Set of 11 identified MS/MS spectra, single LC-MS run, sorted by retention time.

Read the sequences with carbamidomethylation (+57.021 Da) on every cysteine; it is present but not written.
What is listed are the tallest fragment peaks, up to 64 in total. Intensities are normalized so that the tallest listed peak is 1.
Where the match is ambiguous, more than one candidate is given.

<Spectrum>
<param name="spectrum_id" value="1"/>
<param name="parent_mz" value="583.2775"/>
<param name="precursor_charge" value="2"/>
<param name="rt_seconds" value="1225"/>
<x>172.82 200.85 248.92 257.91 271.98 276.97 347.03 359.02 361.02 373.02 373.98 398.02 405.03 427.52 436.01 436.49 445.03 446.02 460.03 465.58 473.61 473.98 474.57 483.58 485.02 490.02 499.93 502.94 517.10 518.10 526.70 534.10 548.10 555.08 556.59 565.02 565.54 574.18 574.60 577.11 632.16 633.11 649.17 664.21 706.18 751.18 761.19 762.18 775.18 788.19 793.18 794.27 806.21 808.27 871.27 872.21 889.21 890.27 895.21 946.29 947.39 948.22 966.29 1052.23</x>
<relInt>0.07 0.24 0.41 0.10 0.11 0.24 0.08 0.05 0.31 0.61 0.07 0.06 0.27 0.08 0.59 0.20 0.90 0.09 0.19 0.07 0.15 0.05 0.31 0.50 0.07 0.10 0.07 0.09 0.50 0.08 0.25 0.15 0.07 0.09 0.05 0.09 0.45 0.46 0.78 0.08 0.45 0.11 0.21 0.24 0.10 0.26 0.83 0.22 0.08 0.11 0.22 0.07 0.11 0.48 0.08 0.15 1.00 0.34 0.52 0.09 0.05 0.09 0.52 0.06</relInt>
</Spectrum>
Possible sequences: {"LYQEDGSPTR": 0.99}
Elemental formula: C49H76N14O19; Stretches of unproven order: P8-R10
Annotation: [(889.21, "y8"), (445.03, "y8^2+"), (761.19, "y7"), (574.60, "precursor-H2O^2+"), (373.02, "y3"), (517.10, "y5"), (632.16, "y6"), (248.92, "a2"), (405.03, "b3"), (526.70, "y9^2+"), (276.97, "b2"), (762.18, "y7 M+1"), (793.18, "b7"), (649.17, "b5"), (460.03, "y4"), (872.21, "b8-H2O or y8-NH3"), (534.10, "b4"), (633.11, "y6 M+1"), (257.91, "y2-H2O"), (706.18, "b6"), (871.27, "y8-H2O"), (775.18, "b7-H2O"), (518.10, "y5 M+1"), (794.27, "b7 M+1"), (373.98, "y3 M+1"), (1052.23, "y9")]

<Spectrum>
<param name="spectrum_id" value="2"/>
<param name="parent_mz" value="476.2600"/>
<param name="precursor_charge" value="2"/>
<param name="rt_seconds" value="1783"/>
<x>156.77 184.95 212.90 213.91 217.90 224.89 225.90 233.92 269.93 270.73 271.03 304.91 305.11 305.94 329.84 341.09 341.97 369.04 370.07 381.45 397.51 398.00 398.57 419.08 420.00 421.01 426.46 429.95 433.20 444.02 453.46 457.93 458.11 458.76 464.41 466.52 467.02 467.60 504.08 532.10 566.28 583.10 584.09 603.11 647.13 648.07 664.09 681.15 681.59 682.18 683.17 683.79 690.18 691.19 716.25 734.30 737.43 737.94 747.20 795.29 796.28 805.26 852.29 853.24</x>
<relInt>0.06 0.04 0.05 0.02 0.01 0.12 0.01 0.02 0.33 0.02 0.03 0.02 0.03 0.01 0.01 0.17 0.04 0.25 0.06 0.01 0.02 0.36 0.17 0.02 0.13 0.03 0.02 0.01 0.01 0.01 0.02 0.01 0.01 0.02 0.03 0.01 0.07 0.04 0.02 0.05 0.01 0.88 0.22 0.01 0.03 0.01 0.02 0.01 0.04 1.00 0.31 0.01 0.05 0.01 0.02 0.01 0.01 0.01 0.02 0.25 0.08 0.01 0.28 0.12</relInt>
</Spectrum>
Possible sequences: {"VGIVYDSAK": 0.99}
Elemental formula: C43H70N10O14; Stretches of unproven order: S7-K9
Annotation: [(682.18, "y6"), (583.10, "y5"), (398.00, "y7^2+"), (269.93, "b3"), (683.17, "y6 M+1"), (852.29, "y8"), (795.29, "y7"), (369.04, "b4"), (584.09, "y5 M+1"), (341.09, "a4"), (420.00, "y4"), (853.24, "y8 M+1"), (796.28, "y7 M+1"), (156.77, "b2"), (370.07, "b4 M+1"), (532.10, "b5"), (647.13, "b6"), (421.01, "y4 M+1"), (305.11, "y3"), (426.46, "y8^2+"), (648.07, "b6 M+1")]

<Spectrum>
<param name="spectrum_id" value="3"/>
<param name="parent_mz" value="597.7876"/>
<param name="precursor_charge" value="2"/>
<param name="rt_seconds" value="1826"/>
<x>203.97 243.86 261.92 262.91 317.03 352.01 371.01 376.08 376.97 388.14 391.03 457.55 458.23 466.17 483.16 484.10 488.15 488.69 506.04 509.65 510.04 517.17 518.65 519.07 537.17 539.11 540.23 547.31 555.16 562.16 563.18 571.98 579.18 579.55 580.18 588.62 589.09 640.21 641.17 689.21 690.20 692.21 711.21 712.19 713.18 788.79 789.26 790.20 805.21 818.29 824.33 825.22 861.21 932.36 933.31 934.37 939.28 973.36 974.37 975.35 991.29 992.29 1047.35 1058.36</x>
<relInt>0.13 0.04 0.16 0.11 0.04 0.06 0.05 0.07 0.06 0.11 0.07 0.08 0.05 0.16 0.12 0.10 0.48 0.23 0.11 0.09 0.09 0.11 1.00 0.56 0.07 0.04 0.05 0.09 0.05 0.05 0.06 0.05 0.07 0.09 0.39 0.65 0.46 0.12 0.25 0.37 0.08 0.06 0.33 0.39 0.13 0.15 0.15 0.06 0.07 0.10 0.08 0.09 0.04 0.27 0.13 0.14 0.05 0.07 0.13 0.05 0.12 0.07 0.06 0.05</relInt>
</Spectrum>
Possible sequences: {"FDNETAEAIGK": 0.99}
Elemental formula: C51H79N13O20; Stretches of unproven order: T5-A6, G10-K11
Annotation: [(588.62, "precursor-H2O^2+"), (488.15, "b4-H2O"), (689.21, "y7"), (932.36, "y9"), (789.26, "b7-H2O"), (203.97, "y2"), (974.37, "b9-NH3"), (933.31, "y9 M+1"), (991.29, "b9"), (506.04, "b4"), (388.14, "y4"), (517.17, "y5"), (818.29, "y8"), (690.20, "y7 M+1"), (973.36, "b9-H2O"), (992.29, "b9 M+1"), (579.18, "a5"), (1047.35, "y10"), (376.97, "b3"), (371.01, "y4-NH3"), (975.35, "b9-NH3 M+1"), (317.03, "y3"), (861.21, "b8-NH3")]

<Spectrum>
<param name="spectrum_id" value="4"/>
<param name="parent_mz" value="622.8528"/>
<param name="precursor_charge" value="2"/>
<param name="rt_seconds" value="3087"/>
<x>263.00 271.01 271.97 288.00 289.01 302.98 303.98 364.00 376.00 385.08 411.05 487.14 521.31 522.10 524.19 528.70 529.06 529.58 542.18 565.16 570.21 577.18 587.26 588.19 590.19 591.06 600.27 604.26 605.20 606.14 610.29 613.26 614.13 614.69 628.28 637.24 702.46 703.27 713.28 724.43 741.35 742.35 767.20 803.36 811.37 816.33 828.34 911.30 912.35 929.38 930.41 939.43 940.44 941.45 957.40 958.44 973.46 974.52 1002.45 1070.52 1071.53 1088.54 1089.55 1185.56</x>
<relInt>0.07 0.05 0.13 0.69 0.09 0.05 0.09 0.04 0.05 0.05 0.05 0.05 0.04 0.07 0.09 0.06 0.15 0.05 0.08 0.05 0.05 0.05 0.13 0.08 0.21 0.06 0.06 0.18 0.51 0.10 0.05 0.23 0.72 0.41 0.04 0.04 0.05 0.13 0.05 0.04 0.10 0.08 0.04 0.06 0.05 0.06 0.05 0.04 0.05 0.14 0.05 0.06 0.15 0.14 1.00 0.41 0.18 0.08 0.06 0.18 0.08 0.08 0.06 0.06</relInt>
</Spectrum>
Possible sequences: {"RDGLSVISELR": 0.99}
Elemental formula: C52H93N17O18; Stretches of unproven order: G3-L4
Annotation: [(957.40, "b9"), (614.13, "precursor-H2O^2+"), (288.00, "y2"), (614.69, "precursor-NH3^2+"), (958.44, "b9 M+1"), (1070.52, "b10"), (973.46, "y9"), (940.44, "b9-NH3"), (529.06, "b5"), (929.38, "a9"), (271.97, "b2"), (741.35, "b7"), (1088.54, "y10"), (974.52, "y9 M+1"), (803.36, "y7"), (1089.55, "y10 M+1"), (939.43, "b9-H2O"), (828.34, "b8"), (811.37, "b8-NH3"), (271.01, "y2-NH3"), (610.29, "b6-H2O"), (724.43, "b7-NH3"), (628.28, "b6")]

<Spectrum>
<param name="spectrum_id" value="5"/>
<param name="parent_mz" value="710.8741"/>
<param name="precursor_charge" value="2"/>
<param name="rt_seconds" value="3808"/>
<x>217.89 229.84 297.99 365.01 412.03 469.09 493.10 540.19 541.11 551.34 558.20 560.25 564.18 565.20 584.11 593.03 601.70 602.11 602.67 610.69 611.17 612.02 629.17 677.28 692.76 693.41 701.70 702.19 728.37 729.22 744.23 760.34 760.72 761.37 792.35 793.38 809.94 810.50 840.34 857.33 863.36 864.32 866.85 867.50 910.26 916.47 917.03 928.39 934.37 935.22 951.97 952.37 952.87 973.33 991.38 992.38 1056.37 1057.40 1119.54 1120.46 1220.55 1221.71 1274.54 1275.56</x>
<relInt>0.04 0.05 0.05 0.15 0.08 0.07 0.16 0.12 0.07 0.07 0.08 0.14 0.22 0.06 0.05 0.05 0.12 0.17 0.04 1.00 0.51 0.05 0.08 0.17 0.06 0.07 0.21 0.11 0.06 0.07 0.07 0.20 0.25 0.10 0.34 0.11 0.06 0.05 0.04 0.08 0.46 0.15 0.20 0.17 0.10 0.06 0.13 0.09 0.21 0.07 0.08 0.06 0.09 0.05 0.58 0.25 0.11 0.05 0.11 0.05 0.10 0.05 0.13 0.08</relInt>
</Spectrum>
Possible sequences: {"SITQGAADLAQFAK": 0.99}
Elemental formula: C62H101N17O21; Stretches of unproven order: S1-I2
Annotation: [(610.69, "y12^2+"), (991.38, "y10"), (863.36, "y8"), (792.35, "y7"), (992.38, "y10 M+1"), (564.18, "y5"), (934.37, "y9"), (701.70, "precursor-H2O^2+"), (677.28, "y6"), (493.10, "y4"), (864.32, "y8 M+1"), (365.01, "y3"), (560.25, "y11^2+"), (1274.54, "b13"), (601.70, "y12-H2O^2+"), (540.19, "b6-H2O"), (1119.54, "y11"), (1056.37, "b11"), (793.38, "y7 M+1"), (1220.55, "y12"), (910.26, "b10-H2O"), (928.39, "b10"), (412.03, "b4-H2O"), (558.20, "b6"), (1275.56, "b13 M+1"), (857.33, "b9"), (629.17, "b7"), (469.09, "b5-H2O"), (744.23, "b8"), (935.22, "y9 M+1"), (565.20, "y5 M+1"), (916.47, "y9-H2O"), (1221.71, "y12 M+1"), (1120.46, "y11 M+1"), (1057.40, "b11 M+1"), (973.33, "y10-H2O"), (840.34, "b9-NH3"), (217.89, "y2")]

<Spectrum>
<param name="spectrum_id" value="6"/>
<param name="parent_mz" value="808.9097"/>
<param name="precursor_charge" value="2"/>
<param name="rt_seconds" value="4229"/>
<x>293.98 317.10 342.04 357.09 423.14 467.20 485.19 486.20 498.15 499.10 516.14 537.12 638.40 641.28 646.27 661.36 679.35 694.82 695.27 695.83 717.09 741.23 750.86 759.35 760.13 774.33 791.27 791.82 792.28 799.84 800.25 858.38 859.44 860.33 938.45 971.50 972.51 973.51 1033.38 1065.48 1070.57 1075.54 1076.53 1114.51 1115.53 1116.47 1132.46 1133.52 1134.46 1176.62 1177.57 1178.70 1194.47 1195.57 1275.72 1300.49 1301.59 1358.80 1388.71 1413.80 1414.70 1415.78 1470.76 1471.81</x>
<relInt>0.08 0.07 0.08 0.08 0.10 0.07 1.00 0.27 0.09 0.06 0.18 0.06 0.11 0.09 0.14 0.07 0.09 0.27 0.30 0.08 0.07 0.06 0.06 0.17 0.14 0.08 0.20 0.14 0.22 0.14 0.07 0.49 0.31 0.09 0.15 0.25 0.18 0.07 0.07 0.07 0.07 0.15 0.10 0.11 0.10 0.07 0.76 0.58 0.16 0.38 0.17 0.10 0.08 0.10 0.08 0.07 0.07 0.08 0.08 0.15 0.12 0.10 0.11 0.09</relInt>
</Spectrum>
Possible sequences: {"ALSDCVIGCGVPALGK": 0.99}
Elemental formula: C68H117N19O22S2; Stretches of unproven order: A1-L2, S3-C5, G8-C9, P12-A13
Annotation: [(485.19, "y5"), (1132.46, "b11"), (1133.52, "b11 M+1"), (858.38, "y9"), (859.44, "y9 M+1"), (486.20, "y5 M+1"), (971.50, "y10"), (972.51, "y10 M+1"), (759.35, "b7"), (1413.80, "b14"), (799.84, "precursor-H2O^2+"), (646.27, "b6"), (1470.76, "b15"), (1114.51, "b11-H2O"), (641.28, "y7"), (1471.81, "b15 M+1"), (1033.38, "b10"), (1300.49, "b13"), (1070.57, "y11"), (467.20, "y5-H2O"), (1301.59, "b13 M+1"), (317.10, "y3"), (717.09, "y14^2+"), (741.23, "b7-H2O")]

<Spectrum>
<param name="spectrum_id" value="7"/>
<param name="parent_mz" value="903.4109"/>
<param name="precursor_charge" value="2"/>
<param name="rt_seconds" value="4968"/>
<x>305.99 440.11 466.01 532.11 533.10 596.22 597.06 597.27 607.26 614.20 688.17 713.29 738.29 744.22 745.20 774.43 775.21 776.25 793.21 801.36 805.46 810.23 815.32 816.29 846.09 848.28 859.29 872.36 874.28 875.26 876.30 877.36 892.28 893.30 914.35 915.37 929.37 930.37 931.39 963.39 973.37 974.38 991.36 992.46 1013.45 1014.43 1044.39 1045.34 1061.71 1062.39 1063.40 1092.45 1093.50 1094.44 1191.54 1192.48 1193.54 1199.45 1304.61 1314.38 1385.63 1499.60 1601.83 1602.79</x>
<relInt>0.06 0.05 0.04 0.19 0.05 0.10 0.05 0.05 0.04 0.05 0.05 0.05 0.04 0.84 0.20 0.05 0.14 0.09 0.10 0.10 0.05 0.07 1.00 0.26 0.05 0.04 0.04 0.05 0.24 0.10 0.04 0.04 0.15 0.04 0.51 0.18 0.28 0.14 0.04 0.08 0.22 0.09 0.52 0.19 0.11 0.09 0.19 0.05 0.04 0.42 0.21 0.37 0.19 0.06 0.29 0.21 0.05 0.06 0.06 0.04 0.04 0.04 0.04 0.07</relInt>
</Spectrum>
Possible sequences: {"SWFADDAVVAPDPEMR": 0.99}
Elemental formula: C80H116N20O26S; Stretches of unproven order: S1-F3, D6-A7, P11-D12, P13-E14, M15-R16
Annotation: [(815.32, "y7"), (744.22, "y6"), (991.36, "b9"), (914.35, "y8"), (1062.39, "b10"), (816.29, "y7 M+1"), (874.28, "b8-H2O"), (973.37, "b9-H2O"), (1063.40, "b10 M+1"), (745.20, "y6 M+1"), (992.46, "b9 M+1"), (532.11, "y4"), (1044.39, "b10-H2O"), (915.37, "y8 M+1"), (892.28, "b8"), (775.21, "b7-H2O"), (1013.45, "y9"), (875.26, "b8-H2O M+1"), (793.21, "b7"), (1014.43, "y9 M+1"), (776.25, "b7-H2O M+1"), (974.38, "b9-H2O M+1"), (963.39, "a9"), (305.99, "y2"), (1199.45, "y11"), (1045.34, "b10-H2O M+1"), (533.10, "y4 M+1"), (893.30, "b8 M+1"), (1314.38, "y12"), (607.26, "b5"), (1385.63, "y13")]

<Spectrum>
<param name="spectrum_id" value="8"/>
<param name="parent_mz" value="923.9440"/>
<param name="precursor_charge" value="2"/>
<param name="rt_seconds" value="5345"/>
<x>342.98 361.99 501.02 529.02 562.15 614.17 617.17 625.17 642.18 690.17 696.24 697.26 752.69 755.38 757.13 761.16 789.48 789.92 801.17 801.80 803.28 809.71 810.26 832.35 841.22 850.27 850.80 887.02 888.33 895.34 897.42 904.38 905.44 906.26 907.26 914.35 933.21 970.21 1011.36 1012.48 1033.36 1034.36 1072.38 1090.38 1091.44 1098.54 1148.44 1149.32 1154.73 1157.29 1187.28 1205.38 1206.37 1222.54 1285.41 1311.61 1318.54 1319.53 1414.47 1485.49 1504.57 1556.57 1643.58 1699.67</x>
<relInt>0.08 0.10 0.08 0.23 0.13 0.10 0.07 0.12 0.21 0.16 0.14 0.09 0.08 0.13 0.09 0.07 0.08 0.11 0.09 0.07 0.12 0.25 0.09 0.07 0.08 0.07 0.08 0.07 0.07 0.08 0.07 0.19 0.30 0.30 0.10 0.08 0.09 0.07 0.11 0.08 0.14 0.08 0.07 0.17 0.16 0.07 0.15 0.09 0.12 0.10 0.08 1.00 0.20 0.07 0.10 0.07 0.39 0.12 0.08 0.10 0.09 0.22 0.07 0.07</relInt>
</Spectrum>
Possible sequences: {"DINWLGDETLQEAASGK": 0.99}
Elemental formula: C79H123N21O30; Stretches of unproven order: D1-I2, G16-K17
Annotation: [(1205.38, "y12"), (1318.54, "y13"), (809.71, "y15^2+"), (529.02, "b4"), (1556.57, "b14"), (642.18, "b5"), (1206.37, "y12 M+1"), (904.38, "y9"), (690.17, "y7"), (1148.44, "y11"), (1033.36, "y10"), (562.15, "y6"), (625.17, "b5-NH3"), (1319.53, "y13 M+1"), (803.28, "y8"), (1285.41, "b11"), (361.99, "y4"), (614.17, "a5"), (1485.49, "b13"), (1157.29, "b10"), (1149.32, "y11 M+1"), (1504.57, "y14"), (1414.47, "b12"), (342.98, "b3"), (501.02, "a4"), (1034.36, "y10 M+1"), (752.69, "y14^2+"), (1643.58, "b15")]

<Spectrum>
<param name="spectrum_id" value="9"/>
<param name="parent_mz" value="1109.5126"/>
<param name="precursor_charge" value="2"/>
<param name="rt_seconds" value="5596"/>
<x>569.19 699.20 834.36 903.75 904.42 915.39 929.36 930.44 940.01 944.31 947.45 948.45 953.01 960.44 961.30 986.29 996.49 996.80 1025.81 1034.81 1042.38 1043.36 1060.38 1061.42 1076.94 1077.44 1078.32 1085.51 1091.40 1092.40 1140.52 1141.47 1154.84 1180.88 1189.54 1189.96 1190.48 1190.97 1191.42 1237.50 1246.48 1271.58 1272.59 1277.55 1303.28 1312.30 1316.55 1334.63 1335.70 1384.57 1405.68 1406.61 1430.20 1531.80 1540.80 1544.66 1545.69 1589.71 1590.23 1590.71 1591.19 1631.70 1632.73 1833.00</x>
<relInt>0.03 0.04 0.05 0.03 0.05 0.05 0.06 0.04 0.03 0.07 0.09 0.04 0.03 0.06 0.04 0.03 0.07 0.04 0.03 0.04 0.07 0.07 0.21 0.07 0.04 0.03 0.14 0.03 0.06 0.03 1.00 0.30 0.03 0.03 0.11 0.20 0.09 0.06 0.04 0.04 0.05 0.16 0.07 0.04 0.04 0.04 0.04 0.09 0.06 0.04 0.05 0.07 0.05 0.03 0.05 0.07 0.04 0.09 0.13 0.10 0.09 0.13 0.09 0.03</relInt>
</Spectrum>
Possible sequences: {"ETGVTVSCLMPGATDTEFFR": 0.90}
Elemental formula: C95H148N24O33S2; Stretches of unproven order: E1-V6, T14-D15, T16-R20
Annotation: [(1140.52, "y10"), (1141.47, "y10 M+1"), (1060.38, "b10-H2O"), (1271.58, "y11"), (1078.32, "b10"), (1631.70, "y14"), (947.45, "b9"), (1632.73, "y14 M+1"), (1043.36, "y9"), (1061.42, "b10-H2O M+1"), (1544.66, "y13"), (1272.59, "y11 M+1"), (929.36, "b9-H2O"), (834.36, "b8"), (915.39, "y7"), (948.45, "b9 M+1"), (1384.57, "y12"), (1545.69, "y13 M+1"), (699.20, "y5"), (569.19, "b6-H2O"), (986.29, "y8")]

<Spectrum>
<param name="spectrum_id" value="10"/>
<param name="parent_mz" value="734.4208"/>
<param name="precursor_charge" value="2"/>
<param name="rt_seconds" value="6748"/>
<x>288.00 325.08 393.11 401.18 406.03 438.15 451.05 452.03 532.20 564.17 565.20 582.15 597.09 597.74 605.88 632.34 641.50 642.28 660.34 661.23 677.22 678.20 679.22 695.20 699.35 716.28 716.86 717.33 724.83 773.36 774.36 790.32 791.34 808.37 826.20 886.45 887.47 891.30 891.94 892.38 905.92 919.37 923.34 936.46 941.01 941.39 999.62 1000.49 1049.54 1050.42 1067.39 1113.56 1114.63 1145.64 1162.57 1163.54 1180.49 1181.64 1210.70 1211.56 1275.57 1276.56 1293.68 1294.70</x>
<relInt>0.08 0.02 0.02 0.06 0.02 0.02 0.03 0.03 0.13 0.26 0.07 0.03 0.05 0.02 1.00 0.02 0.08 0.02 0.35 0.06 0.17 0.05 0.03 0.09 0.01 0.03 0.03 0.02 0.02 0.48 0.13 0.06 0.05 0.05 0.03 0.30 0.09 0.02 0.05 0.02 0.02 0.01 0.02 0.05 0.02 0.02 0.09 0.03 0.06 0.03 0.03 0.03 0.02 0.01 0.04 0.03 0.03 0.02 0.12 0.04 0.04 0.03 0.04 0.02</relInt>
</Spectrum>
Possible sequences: {"EGAPNLLLQMLLR": 0.99}
Elemental formula: C65H114N18O18S; Stretches of unproven order: E1-A3
Annotation: [(605.88, "y10^2+"), (773.36, "y6"), (660.34, "y5"), (886.45, "y7"), (564.17, "b6-H2O"), (677.22, "b7-H2O"), (774.36, "y6 M+1"), (532.20, "y4"), (1210.70, "y10"), (887.47, "y7 M+1"), (999.62, "y8"), (695.20, "b7"), (288.00, "y2"), (661.23, "y5 M+1"), (401.18, "y3"), (790.32, "b8-H2O"), (1049.54, "b10-H2O"), (808.37, "b8"), (936.46, "b9"), (1293.68, "b12"), (1275.57, "b12-H2O"), (1162.57, "b11-H2O"), (1211.56, "y10 M+1"), (451.05, "b5-H2O"), (1180.49, "b11"), (582.15, "b6"), (1067.39, "b10"), (1113.56, "y9"), (1000.49, "y8 M+1"), (1294.70, "b12 M+1"), (1114.63, "y9 M+1"), (1181.64, "b11 M+1"), (919.37, "b9-NH3")]

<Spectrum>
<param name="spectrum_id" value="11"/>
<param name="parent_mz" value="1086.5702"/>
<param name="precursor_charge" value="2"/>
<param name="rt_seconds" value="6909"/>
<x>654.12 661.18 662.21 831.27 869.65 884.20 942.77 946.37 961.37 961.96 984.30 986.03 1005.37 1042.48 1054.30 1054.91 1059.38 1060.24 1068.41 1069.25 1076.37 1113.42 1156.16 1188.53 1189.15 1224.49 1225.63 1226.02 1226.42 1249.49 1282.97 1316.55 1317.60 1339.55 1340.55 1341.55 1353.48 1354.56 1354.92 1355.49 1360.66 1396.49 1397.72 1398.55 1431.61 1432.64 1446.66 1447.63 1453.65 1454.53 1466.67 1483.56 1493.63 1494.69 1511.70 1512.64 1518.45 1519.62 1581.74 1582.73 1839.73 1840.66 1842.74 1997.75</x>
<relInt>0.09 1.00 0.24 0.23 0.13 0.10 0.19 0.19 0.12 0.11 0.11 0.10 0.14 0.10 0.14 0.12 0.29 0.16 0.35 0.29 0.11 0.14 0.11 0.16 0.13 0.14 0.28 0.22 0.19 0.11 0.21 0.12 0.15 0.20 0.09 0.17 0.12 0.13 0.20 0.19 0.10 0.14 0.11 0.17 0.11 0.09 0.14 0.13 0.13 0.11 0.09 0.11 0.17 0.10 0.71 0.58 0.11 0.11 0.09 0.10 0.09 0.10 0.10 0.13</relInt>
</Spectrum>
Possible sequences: {"AWALVLSDGAELDGLPEFLR": 0.99}
Elemental formula: C100H154N24O30; Stretches of unproven order: A1-L6, G9-A10, P16-L19
Annotation: [(661.18, "y5"), (1511.70, "b15"), (1512.64, "b15 M+1"), (1059.38, "y9"), (662.21, "y5 M+1"), (831.27, "y7"), (946.37, "y8"), (1493.63, "b15-H2O"), (1398.55, "b14"), (1341.55, "b13"), (1060.24, "y9 M+1"), (1188.53, "y10"), (1113.42, "b11"), (1997.75, "b19"), (1316.55, "y12"), (1519.62, "y14 M+1"), (984.30, "b10"), (1518.45, "y14"), (1431.61, "y13"), (1494.69, "b15-H2O M+1"), (1432.64, "y13 M+1"), (654.12, "b6")]

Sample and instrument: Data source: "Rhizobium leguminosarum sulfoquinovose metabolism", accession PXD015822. Origin (species): Rhizobium cf. leguminosarum. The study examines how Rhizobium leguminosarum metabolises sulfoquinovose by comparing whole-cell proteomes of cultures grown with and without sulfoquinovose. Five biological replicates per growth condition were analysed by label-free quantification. Proteolytic enzyme: trypsin. Run on LTQ Orbitrap Elite, fragmented with CID. Fragment masses are of low resolution, good to about 0.5 m/z.